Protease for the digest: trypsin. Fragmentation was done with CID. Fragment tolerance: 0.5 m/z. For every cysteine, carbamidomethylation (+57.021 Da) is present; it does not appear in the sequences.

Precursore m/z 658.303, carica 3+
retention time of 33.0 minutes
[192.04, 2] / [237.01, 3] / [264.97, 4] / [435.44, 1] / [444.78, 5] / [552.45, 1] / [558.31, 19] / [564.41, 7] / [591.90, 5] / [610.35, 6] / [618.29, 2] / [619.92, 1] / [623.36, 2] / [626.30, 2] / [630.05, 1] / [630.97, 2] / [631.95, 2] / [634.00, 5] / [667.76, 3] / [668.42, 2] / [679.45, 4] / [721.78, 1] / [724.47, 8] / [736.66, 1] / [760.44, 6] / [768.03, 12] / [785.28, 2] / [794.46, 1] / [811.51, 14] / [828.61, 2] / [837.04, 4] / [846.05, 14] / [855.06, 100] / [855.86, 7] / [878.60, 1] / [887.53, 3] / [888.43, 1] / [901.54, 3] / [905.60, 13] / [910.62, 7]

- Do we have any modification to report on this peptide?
  No.

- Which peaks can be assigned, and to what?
  b2 264.97, y7^2 444.78, y10^2 610.35, y11^2 667.76, y12^2 724.47, y13^2 768.03, y14^2 811.51, y15-H2O^2 846.05, y15^2 855.06, y16^2 905.60

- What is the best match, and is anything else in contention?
  YTSSSLDSEDCRVPTQK - confident

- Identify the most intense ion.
  m/z 855.06 is y15^2: the last 15 residues (SSSLDSEDCRVPTQK), charge 2+.

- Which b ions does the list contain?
  b2.

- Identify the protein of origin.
  Teneurin-2 (Tenm2, Q9WTS5, Mus musculus), residues 22 to 38; number of other genes with the same peptide: 1.